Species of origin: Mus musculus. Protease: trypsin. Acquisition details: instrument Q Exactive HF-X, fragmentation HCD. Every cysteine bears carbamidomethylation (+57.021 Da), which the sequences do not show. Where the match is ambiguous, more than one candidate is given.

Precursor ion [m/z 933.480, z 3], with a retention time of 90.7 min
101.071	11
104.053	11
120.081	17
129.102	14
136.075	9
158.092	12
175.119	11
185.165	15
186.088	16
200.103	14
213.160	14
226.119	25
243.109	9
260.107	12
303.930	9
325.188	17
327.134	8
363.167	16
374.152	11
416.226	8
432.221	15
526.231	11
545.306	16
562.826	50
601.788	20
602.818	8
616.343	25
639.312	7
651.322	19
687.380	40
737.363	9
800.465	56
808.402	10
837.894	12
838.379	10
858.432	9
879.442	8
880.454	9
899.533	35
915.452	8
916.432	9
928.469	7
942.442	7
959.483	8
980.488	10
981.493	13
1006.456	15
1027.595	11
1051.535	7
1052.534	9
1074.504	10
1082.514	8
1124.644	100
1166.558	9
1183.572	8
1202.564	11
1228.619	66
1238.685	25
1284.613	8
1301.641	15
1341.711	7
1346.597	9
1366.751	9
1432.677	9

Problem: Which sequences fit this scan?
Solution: NASNTEKLTDQVMQNPQVLAALQER - secure

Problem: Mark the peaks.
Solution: [(175.119, "y1"), (432.221, "y3"), (545.306, "y4"), (616.343, "y5"), (687.380, "y6"), (800.465, "y7"), (899.533, "y8"), (1027.595, "y9"), (1124.644, "y10"), (562.826, "y10++"), (1238.685, "y11"), (1366.751, "y12"), (186.088, "b2"), (858.432, "b8"), (959.483, "b9"), (1074.504, "b10"), (1202.564, "b11"), (601.788, "b11++"), (1301.641, "b12"), (651.322, "b12++"), (1432.677, "b13"), (837.894, "b15++"), (1284.613, "b12-NH3"), (158.092, "a2"), (185.165, "internal VL-CO"), (213.160, "internal VL"), (226.119, "internal PQ"), (243.109, "internal QN"), (260.107, "internal MQ"), (325.188, "internal PQV"), (374.152, "internal MQN"), (101.071, "imm(Q)"), (104.053, "imm(M)")]